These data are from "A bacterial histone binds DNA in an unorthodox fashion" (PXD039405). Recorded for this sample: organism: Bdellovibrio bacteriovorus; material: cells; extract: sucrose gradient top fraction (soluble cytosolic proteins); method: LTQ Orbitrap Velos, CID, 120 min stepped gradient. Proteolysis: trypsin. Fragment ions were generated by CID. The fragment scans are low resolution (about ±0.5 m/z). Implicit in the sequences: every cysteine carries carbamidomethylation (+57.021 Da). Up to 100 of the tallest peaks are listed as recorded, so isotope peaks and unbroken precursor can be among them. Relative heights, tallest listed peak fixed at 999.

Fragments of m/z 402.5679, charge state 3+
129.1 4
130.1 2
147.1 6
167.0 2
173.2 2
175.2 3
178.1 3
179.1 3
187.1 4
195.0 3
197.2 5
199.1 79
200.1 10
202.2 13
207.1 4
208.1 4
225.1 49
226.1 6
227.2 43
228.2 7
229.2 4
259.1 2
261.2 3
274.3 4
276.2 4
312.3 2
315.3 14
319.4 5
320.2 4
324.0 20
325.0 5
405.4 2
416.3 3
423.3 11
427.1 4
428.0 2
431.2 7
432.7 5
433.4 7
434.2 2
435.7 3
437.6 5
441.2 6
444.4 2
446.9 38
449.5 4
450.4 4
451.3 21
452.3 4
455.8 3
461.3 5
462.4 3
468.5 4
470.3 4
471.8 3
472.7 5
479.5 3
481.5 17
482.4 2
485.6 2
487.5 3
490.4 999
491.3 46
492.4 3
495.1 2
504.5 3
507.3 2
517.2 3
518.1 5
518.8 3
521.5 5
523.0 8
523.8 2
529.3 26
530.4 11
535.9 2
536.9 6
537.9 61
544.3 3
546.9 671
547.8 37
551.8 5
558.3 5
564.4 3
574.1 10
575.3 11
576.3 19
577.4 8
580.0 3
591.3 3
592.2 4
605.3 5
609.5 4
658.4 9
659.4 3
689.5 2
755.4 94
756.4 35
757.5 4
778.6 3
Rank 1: ILSHPELTPAK (prob. 99%)
Theoretical neutral mass: 1204.6816 Da; Error: +0.2 ppm; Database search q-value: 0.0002; Protein match: Oligoendopeptidase F (B9G79_01560, A0A1Z3ND22); Residues: 122-132; Neutral mass: 1204.682 Da
Marked peaks:
529.3: y5
755.4: y7
446.9: y8^2
490.4: y9^2
546.9: y10^2
227.2: b2
451.3: b4
537.9: y10-H2O^2
199.1: a2
452.3: b4+i
530.4: y5+i
756.4: y7+i